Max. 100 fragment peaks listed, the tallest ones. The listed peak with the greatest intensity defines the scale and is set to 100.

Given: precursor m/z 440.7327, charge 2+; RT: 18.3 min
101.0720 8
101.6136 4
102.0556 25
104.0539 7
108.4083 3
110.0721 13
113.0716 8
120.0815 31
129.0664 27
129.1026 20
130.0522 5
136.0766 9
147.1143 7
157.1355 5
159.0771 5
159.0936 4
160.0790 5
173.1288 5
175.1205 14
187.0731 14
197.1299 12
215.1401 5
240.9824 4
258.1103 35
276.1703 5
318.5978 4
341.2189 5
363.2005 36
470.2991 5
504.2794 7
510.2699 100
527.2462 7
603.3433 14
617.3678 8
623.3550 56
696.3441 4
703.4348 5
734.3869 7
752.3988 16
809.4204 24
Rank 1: AGEIFSTR
Assignment confidence: confident, 99%
Formula: C38H61N11O13
Calculated mass: 879.4450 Da
Intensity explained: 70%
Bonds covered: 7 of 7
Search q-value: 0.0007
Source protein: TIGR04372 family glycosyltransferase (C3Y92_20440, A0A4P6HQP8)
Location: 156-163
Precursor neutral mass: 879.451 Da
Order not shown by the fragments: none
Fragment annotation:
  101.0720 a2
  102.0556 immonium E
  120.0815 immonium F
  129.0664 b2
  159.0771 internal-GE-CO
  175.1205 y1
  187.0731 internal-GE
  258.1103 b3
  276.1703 y2
  363.2005 y3
  510.2699 y4
  623.3550 y5
  734.3869 y6-H2O
  752.3988 y6
  809.4204 y7

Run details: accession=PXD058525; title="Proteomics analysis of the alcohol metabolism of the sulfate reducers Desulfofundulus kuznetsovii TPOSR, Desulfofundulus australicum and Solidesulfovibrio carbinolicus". Sample details: material: cells; genotype: wild type; treatment: electron donor: methanol; dose: 20 mM; medium: sulfate basal medium with cobalt and vitamin B12; time: mid-exponential phase. Protein digestion was performed with trypsin. The peptide ions were fragmented by HCD; the mass spectrometer was Orbitrap Exploris 480.